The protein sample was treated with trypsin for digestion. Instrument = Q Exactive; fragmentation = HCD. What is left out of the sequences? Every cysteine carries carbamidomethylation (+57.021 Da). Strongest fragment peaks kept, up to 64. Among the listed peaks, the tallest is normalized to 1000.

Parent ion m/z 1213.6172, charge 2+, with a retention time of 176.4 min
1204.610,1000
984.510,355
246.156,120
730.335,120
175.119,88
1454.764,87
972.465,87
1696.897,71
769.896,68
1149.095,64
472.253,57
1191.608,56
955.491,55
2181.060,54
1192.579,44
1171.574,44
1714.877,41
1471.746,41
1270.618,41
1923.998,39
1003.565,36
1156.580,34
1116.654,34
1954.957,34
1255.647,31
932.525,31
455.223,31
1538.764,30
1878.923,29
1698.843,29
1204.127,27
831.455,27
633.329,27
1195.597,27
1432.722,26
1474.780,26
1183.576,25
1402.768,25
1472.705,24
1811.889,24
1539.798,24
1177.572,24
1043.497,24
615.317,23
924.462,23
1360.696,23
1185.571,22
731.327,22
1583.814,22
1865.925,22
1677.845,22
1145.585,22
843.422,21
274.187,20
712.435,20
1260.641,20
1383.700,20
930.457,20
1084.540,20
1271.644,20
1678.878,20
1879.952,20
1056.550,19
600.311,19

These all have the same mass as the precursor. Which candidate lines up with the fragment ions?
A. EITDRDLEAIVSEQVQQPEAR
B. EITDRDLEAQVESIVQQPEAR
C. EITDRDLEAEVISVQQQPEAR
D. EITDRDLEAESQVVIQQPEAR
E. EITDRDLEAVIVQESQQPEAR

Option: A; peptide: EITDRDLEAIVSEQVQQPEAR.

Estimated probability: 99%
Assignments:
y1	175.119
y2	246.156
y4-NH3	455.223
y4	472.253
y5	600.311
b5	615.317
b6	730.335
b7	843.422
y8	955.491
b8	972.465
y17^2	984.510
b9	1043.497
y9	1084.540
y20^2	1149.095
b10	1156.580
y10	1171.574
precursor-H2O^2	1204.610
b11	1255.647
y11	1270.618
y12	1383.700
y13	1454.764
b13	1471.746
y14	1583.814
y15-H2O	1678.878
y15	1696.897
b15	1698.843
y16	1811.889
b17	1954.957
b19	2181.060